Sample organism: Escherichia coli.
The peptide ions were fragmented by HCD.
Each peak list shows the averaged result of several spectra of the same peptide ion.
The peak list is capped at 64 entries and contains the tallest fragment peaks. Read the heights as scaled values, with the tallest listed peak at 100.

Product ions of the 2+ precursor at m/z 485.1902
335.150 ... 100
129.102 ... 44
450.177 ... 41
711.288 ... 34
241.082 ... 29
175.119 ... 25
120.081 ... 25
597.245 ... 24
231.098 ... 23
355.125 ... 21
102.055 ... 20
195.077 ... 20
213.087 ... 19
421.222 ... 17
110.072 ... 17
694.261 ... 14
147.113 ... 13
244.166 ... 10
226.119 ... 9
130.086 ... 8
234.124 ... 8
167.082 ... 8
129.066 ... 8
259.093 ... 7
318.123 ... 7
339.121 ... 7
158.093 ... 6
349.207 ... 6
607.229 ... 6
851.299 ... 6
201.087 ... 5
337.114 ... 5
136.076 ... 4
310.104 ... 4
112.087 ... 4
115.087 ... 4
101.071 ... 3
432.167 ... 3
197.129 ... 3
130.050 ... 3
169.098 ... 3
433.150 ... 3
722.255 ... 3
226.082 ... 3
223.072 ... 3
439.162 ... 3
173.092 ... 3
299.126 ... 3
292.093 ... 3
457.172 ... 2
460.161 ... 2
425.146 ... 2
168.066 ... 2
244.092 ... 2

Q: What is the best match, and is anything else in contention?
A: EENFDC[Carbamidomethyl]R [0.99]

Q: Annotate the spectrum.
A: 335.150 -> y2, 450.177 -> y3, 711.288 -> y5, 241.082 -> b2-H2O, 175.119 -> y1, 120.081 -> immonium F, 597.245 -> y4, 231.098 -> a2, 355.125 -> b3-H2O, 102.055 -> a1, 694.261 -> y5-NH3, 259.093 -> b2, 318.123 -> y2-NH3, 158.093 -> y1-NH3, 112.087 -> immonium R-NH3, 432.167 -> y3-H2O, 433.150 -> y3-NH3, 226.082 -> int(EN-H2O), 299.126 -> y4^2, 244.092 -> int(EN)